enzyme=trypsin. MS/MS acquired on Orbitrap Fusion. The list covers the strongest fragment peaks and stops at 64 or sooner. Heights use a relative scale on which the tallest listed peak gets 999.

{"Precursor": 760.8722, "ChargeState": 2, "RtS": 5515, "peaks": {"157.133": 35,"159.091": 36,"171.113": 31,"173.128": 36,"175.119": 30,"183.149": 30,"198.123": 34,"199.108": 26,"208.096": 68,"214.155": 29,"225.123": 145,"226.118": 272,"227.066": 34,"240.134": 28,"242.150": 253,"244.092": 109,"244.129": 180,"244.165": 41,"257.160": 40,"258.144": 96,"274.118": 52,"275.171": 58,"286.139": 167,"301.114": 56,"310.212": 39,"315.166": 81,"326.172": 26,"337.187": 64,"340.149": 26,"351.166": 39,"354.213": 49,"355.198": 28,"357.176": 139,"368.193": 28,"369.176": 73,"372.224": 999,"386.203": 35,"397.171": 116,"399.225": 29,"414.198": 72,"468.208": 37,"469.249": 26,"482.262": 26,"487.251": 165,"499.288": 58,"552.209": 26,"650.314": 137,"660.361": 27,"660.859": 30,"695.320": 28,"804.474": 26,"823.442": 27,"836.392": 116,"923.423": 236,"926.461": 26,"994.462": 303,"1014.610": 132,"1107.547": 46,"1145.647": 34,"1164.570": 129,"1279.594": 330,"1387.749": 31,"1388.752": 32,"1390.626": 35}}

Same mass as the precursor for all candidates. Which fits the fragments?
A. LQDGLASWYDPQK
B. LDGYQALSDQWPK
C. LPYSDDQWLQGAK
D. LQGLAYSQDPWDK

Best fit: A
Tally of matched b and y ions: 13 for A, 2 for B, 1 for C and 2 for D.

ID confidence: near certain, 99%
Fragment assignments: 372.224: y3 | 1279.594: y11 | 994.462: y8 | 226.118: internal PQ | 242.150: b2 | 923.423: y7 | 286.139: internal DGL | 487.251: y4 | 225.123: b2-NH3 | 357.176: b3 | 650.314: y5 | 1164.570: y10 | 836.392: y6 | 397.171: b4-NH3 | 244.092: internal QD | 258.144: y2-NH3 | 414.198: b4 | 275.171: y2 | 301.114: internal QDG | 274.118: internal SW | 354.213: y3-H2O | 1107.547: y9 | 257.160: y2-H2O | 159.091: imm W | 386.203: a4 | 1390.626: y12-NH3 | 198.123: internal PQ-CO | 171.113: internal GL | 214.155: a2 | 355.198: y3-NH3 | 695.320: y12-H2O++ | 340.149: b3-NH3 | 552.209: internal SWYD
Likely also present: SGVAINGYEGGQMPLYQRLPK, charge 3, m/z 760.06; its peaks: 244.129: b3 | 244.165: y2 | 315.166: b4 | 804.474: y6 | 1014.610: y8 | 1145.647: y9 | 1387.749: y12